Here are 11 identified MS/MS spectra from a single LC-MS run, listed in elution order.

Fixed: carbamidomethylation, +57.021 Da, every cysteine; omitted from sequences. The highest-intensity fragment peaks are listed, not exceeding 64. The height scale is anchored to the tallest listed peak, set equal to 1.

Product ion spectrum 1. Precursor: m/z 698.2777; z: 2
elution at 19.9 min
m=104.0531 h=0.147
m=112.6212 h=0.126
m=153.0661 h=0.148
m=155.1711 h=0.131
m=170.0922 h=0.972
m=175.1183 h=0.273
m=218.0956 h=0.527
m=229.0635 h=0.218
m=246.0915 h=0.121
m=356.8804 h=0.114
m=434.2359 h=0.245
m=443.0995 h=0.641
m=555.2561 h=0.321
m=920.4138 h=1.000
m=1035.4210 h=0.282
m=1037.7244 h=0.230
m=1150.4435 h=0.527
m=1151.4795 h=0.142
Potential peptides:
1. NMDDGGENEASTR (fairly confident)
Elemental formula: C51H82N18O26S
Error: +2.9 ppm
Backbone bonds with an ion: 5 of 12
Peak annotations:
y1 175.12
y4 434.24
y9 920.41
y10 1035.42
y11 1150.44
b2 246.09
b2-17 229.06
a2 218.10
imm. M 104.05

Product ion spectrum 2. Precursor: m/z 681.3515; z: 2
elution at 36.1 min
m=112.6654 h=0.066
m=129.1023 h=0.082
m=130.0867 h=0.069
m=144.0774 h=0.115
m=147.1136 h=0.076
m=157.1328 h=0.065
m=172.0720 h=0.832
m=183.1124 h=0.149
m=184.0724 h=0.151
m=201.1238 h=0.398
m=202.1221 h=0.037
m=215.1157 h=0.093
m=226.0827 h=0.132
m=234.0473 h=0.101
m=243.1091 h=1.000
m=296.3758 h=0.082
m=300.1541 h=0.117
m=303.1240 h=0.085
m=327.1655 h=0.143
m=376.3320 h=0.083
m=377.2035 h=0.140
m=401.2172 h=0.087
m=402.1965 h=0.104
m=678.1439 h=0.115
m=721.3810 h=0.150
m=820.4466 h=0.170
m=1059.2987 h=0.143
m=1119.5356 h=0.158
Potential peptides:
1. NGAIADVGSTVETK (fairly confident)
Elemental formula: C56H96N16O23
Error: +3.7 ppm
Backbone bonds with an ion: 6 of 13
Peak annotations:
y1 147.11
y3 377.20
y7 721.38
y8 820.45
b2 172.07
b3 243.11
y1-18 129.10
y1-17 130.09
b3-17 226.08
a2 144.08
a3 215.12
TV-18 internal 183.11
TV internal 201.12
IAD internal 300.15

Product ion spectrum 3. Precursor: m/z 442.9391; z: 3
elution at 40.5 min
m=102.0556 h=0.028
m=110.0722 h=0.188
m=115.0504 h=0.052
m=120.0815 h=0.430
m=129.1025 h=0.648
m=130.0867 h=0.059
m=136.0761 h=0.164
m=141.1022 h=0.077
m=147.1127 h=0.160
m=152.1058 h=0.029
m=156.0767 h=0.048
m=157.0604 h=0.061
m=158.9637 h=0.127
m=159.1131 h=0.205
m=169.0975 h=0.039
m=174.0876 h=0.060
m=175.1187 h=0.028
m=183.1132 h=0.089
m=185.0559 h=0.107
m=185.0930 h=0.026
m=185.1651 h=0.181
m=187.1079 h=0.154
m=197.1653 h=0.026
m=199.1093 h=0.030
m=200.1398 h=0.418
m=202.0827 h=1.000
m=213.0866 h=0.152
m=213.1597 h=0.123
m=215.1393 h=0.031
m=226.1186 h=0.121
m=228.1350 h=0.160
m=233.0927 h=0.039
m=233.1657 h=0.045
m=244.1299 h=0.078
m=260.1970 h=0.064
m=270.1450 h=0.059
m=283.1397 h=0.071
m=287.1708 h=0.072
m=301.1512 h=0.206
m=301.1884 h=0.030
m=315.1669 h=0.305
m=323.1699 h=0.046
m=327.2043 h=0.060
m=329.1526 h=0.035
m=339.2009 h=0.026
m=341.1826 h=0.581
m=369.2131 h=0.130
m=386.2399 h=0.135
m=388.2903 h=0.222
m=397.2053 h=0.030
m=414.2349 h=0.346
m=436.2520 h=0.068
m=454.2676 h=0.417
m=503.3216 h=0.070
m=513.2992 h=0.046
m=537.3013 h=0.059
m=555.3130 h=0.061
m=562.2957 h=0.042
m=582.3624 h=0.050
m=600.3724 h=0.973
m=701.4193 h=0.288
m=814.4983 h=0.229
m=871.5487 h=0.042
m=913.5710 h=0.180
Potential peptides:
1. VSNIVLTPDKLK (confident)
Elemental formula: C60H107N15O18
Error: +2.7 ppm
Backbone bonds with an ion: 10 of 11
Peak annotations:
y1 147.11
y2 260.20
y3 388.29
y4 503.32
y5 600.37
y6 701.42
y7 814.50
y8 913.57
b2 187.11
b3 301.15
b4 414.23
b5 513.30
y1-18 129.10
y1-17 130.09
y5-18 582.36
b2-18 169.10
b3-18 283.14
b4-17 397.21
a2 159.11
a4 386.24
SNI internal 315.17
NIV internal 327.20
PDK internal 341.18
PDKL internal 454.27

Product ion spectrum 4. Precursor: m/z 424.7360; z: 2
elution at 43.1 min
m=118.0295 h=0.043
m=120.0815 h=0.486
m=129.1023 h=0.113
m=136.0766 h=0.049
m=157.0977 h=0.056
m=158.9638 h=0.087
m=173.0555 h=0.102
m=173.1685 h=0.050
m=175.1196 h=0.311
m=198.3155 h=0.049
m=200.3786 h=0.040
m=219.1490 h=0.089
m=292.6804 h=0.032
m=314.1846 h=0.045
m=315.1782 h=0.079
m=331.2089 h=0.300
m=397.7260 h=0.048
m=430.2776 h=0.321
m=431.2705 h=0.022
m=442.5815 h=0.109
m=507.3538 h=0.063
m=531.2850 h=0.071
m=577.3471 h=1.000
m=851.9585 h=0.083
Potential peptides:
1. DGVFVGVR (confident)
Elemental formula: C38H61N11O11
Error: +2.6 ppm
Backbone bonds with an ion: 5 of 7
Peak annotations:
y1 175.12
y3 331.21
y4 430.28
y5 577.35
b2 173.06
y3-17 314.18
GV-28 internal 129.10
GV internal 157.10
imm. F 120.08

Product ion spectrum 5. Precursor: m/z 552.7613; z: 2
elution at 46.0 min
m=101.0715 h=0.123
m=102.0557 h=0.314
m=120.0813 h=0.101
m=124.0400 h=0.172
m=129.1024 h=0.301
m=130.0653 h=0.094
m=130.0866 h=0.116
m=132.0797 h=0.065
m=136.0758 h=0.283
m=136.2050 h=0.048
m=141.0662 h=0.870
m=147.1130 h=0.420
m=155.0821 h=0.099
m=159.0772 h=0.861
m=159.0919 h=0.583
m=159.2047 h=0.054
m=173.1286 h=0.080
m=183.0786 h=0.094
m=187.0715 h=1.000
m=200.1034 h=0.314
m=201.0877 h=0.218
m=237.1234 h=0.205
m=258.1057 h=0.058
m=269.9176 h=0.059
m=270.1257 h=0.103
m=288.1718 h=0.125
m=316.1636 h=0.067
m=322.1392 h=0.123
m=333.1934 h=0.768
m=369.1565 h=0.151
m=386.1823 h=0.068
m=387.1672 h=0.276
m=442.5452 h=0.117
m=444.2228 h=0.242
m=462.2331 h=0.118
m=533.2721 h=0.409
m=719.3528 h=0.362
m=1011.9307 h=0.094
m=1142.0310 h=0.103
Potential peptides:
1. GEAQWAEWK (confident)
Elemental formula: C51H69N13O15
Error: +4.0 ppm
Backbone bonds with an ion: 7 of 8
Peak annotations:
y1 147.11
y2 333.19
y3 462.23
y4 533.27
y5 719.35
b2 187.07
b3 258.11
y1-18 129.10
y1-17 130.09
y2-17 316.16
y3-18 444.22
a2 159.08
EA-18 internal 183.08
AQ internal 200.10
EA internal 201.09
WAE-18 internal 369.16
AQW internal 386.18
WAE internal 387.17
imm. Q 101.07
imm. E 102.06
imm. W 159.09

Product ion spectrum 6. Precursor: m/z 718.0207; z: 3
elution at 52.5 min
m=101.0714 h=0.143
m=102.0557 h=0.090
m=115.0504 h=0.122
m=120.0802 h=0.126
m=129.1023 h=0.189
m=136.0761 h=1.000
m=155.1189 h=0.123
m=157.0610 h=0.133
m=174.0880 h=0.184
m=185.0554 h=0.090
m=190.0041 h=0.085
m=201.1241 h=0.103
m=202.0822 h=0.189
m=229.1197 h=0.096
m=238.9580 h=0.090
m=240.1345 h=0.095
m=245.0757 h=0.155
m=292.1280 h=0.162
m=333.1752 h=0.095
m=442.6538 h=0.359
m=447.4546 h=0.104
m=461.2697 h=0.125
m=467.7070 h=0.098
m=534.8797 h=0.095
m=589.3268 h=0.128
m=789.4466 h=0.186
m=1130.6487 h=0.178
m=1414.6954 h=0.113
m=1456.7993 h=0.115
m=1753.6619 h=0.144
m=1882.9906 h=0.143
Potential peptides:
1. NSGDEDLYQVEITVQKADK (fairly confident)
Elemental formula: C91H146N24O36
Error: +3.3 ppm
Backbone bonds with an ion: 6 of 18
Peak annotations:
y3 333.18
y4 461.27
y5 589.33
y7 789.45
y10 1130.65
b2 202.08
y1-18 129.10
b2-17 185.06
a2 174.09
TV internal 201.12
DL internal 229.12
DE internal 245.08
YQ internal 292.13
imm. Q 101.07
imm. E 102.06
imm. Y 136.08

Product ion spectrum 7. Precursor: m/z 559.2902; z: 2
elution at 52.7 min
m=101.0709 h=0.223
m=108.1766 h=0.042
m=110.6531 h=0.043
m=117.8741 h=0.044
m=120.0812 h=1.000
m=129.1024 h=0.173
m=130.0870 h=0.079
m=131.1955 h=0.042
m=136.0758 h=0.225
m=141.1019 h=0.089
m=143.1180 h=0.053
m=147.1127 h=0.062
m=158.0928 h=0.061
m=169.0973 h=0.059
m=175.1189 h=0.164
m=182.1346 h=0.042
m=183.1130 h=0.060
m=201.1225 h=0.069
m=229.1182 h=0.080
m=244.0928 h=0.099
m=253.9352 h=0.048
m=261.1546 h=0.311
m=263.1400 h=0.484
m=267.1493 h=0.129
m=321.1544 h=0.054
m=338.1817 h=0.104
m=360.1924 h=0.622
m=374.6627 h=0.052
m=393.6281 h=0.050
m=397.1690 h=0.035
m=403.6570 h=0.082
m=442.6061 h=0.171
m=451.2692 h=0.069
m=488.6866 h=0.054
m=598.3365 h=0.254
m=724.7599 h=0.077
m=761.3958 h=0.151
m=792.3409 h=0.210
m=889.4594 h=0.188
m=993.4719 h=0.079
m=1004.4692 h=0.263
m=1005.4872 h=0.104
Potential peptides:
1. IDQYFLYR (confident)
Elemental formula: C54H76N12O14
Error: +4.9 ppm
Backbone bonds with an ion: 7 of 7
Peak annotations:
y1 175.12
y2 338.18
y3 451.27
y4 598.34
y5 761.40
y6 889.46
y7 1004.47
b2 229.12
y1-17 158.09
y2-17 321.15
a2 201.12
DQ internal 244.09
imm. Q 101.07
imm. F 120.08
imm. Y 136.08

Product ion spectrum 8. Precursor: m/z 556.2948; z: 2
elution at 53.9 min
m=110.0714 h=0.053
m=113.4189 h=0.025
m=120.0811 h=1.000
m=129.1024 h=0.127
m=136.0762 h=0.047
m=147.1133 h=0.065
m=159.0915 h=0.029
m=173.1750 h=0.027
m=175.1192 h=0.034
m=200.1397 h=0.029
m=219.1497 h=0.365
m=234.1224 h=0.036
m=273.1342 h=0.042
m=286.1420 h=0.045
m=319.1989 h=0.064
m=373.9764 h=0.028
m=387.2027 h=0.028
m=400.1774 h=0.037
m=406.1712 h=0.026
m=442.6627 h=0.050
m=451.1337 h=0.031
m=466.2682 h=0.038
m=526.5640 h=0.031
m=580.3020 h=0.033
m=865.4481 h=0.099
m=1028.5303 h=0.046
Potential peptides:
1. VFDGLNFTAK (confident)
Elemental formula: C52H78N12O15
Error: +3.7 ppm
Backbone bonds with an ion: 4 of 9
Peak annotations:
y1 147.11
y3 319.20
y4 466.27
y8 865.45
y1-18 129.10
y2-18 200.14
a2 219.15
DGL internal 286.14
imm. F 120.08

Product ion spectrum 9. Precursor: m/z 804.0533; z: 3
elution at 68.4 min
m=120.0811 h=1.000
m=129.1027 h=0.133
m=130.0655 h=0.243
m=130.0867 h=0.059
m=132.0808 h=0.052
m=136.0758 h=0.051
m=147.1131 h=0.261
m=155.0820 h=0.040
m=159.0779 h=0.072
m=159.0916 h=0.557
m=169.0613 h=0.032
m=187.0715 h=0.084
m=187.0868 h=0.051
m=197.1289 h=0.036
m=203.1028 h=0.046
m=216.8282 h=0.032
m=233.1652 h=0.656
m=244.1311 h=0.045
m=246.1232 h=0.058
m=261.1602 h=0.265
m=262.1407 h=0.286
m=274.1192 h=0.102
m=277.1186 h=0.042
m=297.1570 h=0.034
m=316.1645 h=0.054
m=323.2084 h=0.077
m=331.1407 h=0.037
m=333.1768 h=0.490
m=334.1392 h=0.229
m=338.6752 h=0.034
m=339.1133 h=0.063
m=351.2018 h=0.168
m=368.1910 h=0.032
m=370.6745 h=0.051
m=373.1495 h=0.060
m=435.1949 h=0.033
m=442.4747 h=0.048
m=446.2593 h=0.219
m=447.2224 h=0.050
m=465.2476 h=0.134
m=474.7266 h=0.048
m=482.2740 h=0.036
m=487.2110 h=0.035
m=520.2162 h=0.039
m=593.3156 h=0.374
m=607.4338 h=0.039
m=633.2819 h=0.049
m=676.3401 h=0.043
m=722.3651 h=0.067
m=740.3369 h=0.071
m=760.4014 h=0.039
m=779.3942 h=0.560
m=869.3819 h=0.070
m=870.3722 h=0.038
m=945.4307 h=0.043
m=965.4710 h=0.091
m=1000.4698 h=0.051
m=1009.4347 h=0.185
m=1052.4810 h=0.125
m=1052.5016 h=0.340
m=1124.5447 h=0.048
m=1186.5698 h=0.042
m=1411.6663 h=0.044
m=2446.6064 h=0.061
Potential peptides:
1. LFPPGVNQM(ox)EGTASWGEFIADK (fairly confident)
Elemental formula: C109H160N26O34S
Error: +2.9 ppm
Backbone bonds with an ion: 10 of 21
Peak annotations:
y1 147.11
y2 262.14
y3 333.18
y4 446.26
y6 722.37
y7 779.39
y8 965.47
y9 1052.50
b2 261.16
b11 1186.57
y1-18 129.10
y1-17 130.09
y2-18 244.13
y8-17^2+ 474.73
a2 233.17
PG internal 155.08
GT internal 159.08
EG-18 internal 169.06
EG internal 187.07
SW-28 internal 246.12
SW internal 274.12
EF internal 277.12
SWG internal 331.14
GEF internal 334.14
PPGV internal 351.20
PGVN internal 368.19
WGE internal 373.15
GEFI internal 447.22
PPGVN internal 465.25
WGEF internal 520.22
imm. F 120.08
imm. W 159.09

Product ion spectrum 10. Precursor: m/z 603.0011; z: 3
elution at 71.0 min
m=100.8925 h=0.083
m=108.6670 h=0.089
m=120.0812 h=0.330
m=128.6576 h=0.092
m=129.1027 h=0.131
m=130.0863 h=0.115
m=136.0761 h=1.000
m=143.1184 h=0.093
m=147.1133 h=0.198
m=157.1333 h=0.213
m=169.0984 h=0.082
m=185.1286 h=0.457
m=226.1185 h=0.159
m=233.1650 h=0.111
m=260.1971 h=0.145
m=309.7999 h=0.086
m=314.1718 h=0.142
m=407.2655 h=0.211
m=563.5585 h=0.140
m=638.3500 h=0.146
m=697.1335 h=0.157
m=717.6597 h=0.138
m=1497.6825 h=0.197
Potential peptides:
1. IAEVPAGYAVQMGIFLK (fairly confident)
Elemental formula: C85H135N19O22S
Error: +3.6 ppm
Backbone bonds with an ion: 6 of 16
Peak annotations:
y1 147.11
y2 260.20
y3 407.27
b2 185.13
b3 314.17
b7 638.35
y1-18 129.10
y1-17 130.09
a2 157.13
PA internal 169.10
PAG internal 226.12
imm. F 120.08
imm. Y 136.08

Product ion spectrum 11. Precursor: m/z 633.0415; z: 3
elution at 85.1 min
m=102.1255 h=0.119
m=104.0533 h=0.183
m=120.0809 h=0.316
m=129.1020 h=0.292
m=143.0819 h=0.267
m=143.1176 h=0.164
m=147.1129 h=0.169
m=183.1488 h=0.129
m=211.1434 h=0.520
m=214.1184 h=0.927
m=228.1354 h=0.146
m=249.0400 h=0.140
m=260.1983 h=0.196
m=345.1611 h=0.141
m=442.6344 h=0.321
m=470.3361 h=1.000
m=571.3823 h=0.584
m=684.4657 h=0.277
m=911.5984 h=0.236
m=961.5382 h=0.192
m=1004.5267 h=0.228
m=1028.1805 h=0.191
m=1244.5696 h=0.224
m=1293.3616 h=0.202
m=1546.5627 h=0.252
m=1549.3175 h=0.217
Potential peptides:
1. AAAMIGIAMGVGGLITPLIK (fairly confident)
Elemental formula: C86H153N21O22S2
Error: +4.5 ppm
Backbone bonds with an ion: 9 of 19
Peak annotations:
y1 147.11
y2 260.20
y4 470.34
y5 571.38
y6 684.47
y9 911.60
b2 143.08
b3 214.12
b4 345.16
y1-18 129.10
PL-28 internal 183.15
PL internal 211.14
GGL internal 228.14
imm. M 104.05

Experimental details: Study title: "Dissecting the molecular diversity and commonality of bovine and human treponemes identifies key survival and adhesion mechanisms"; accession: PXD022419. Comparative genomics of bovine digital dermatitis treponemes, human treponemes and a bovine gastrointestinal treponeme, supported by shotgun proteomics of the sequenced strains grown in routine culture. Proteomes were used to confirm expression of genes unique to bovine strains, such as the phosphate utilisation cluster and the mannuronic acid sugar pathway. Proteins were cut into peptides with trypsin. Instrument: Q Exactive.